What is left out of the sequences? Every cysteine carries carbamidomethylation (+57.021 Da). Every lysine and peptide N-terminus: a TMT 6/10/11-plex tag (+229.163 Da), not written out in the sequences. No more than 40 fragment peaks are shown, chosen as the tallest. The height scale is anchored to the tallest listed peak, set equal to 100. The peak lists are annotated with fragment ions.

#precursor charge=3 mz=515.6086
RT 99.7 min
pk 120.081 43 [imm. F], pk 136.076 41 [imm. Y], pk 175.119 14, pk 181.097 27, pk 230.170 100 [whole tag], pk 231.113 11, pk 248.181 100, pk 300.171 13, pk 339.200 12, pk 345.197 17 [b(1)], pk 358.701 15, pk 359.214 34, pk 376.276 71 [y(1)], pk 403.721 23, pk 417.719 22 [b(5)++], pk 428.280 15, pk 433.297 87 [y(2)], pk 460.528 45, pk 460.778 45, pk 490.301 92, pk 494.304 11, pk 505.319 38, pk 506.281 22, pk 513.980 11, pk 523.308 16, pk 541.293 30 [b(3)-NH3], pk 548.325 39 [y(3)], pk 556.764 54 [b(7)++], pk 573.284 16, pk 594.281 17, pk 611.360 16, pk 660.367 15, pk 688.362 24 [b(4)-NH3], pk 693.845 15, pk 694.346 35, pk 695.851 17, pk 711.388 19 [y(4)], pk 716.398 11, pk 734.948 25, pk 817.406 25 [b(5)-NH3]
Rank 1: DRGFEYDGK
Posterior probability: 0.99
Next best: none
PTMs: only the fixed ones | Precursor error: +0.2 ppm | Organism: Homo sapiens | Stretches of unproven order: R2-E5

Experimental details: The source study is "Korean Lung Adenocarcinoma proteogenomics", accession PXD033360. The sample was obtained from Homo sapiens. Sample conditions: material: lung tissue; clinical group: never-smoker lung adenocarcinoma without EGFR or ALK alteration; extract: tryptic peptides, high-pH reversed-phase fraction, global proteome; fraction: 2. Peptides were generated by digestion with trypsin. Tandem mass spectra were obtained on Q Exactive by means of HCD fragmentation.